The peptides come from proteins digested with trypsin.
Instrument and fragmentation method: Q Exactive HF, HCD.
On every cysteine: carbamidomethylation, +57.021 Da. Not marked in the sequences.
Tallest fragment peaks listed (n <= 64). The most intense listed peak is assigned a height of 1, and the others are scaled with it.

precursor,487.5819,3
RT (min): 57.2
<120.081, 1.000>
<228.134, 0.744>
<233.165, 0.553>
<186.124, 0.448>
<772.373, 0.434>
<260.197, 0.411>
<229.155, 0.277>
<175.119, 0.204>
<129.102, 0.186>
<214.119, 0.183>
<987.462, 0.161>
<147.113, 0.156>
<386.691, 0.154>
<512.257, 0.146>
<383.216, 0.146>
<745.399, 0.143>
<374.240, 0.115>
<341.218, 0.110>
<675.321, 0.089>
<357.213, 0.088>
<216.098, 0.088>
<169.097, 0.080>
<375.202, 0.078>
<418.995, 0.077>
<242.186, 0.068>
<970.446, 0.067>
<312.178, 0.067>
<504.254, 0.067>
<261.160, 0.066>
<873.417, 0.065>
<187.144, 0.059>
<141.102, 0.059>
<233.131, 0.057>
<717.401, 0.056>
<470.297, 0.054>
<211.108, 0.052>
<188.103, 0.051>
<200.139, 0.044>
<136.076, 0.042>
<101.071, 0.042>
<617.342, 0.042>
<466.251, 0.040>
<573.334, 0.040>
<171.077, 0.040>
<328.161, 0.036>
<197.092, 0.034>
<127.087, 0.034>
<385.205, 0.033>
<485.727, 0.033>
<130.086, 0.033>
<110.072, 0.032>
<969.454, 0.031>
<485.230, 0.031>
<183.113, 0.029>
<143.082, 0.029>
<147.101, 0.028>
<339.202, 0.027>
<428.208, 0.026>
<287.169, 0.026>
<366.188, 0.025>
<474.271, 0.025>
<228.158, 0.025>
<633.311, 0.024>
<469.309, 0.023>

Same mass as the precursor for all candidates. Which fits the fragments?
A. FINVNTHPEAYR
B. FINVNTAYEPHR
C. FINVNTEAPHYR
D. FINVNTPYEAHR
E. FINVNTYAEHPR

Candidate D, FINVNTPYEAHR. Ion types: b and y; matched: 8 for A, 9 for B, 8 for C, 12 for D and 8 for E.

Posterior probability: 99%
Assigned peaks: 110.072: imm H; 120.081: imm F; 136.076: imm Y; 175.119: y1; 186.124: internal-NV-CO; 188.103: internal-NT-CO; 200.139: internal-IN-CO; 214.119: internal-NV; 216.098: internal-NT; 228.134: internal-IN; 233.165: a2; 261.160: b2; 312.178: y2; 328.161: internal-NVN; 366.188: y3-NH3; 375.202: b3; 383.216: y3; 386.691: y6^2+; 428.208: y7-H2O^2+; 474.271: b4; 485.230: y8-H2O^2+; 485.727: y8-NH3^2+; 512.257: y4; 675.321: y5; 772.373: y6; 873.417: y7; 969.454: y8-H2O; 970.446: y8-NH3; 987.462: y8